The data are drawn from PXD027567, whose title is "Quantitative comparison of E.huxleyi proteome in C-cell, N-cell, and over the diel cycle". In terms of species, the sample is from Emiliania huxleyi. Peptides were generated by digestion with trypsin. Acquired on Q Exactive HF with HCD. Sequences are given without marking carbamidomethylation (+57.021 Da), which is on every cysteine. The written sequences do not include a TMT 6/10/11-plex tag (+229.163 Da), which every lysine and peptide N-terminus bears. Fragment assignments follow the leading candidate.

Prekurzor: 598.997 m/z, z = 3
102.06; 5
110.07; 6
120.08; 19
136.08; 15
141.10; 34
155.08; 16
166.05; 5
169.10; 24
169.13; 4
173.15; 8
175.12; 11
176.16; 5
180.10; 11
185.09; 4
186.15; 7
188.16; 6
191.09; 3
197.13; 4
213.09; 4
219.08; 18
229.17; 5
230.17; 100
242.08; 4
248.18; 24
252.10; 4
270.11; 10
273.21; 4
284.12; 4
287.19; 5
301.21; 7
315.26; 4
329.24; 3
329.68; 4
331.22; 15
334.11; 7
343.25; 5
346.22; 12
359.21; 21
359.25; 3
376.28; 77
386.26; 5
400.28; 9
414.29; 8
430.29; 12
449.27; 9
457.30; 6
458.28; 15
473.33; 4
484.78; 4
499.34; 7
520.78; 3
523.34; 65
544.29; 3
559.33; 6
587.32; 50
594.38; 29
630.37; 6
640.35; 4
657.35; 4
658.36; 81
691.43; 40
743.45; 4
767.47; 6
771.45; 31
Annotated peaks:
y1 +K	376.28
y2 +F	523.34
y3 +A	594.38
y4 +P	691.43
y4++	346.22
b1 +E	359.21
b2 +V	458.28
b3 +E	587.32
b4 +A	658.36
b5 +L	771.45
y1-NH3	359.25
b4-H2O	640.35
a1	331.22
a2	430.29
a3	559.33
a4	630.37
a5	743.45
int PA-CO	141.10
int PA	169.10
int DP-CO	185.09
int M[Oxidation]A-CO	191.09
int DP	213.09
int M[Oxidation]A	219.08
int ADP	284.12
int M[Oxidation]AD	334.11
imm. E	102.06
imm. F	120.08
tag ion	230.17
What it could be:
  EVEALM[Oxidation]ADPAFK - 99%
PTMs: oxidation on M6
Molecular formula: C75[13C]8H133N15[15N]2O24S
Monoisotopic mass: 1793.9639 Da
Matched intensity: 74%
Observed mass: 1793.969 Da
Order taken from the database: M6-D8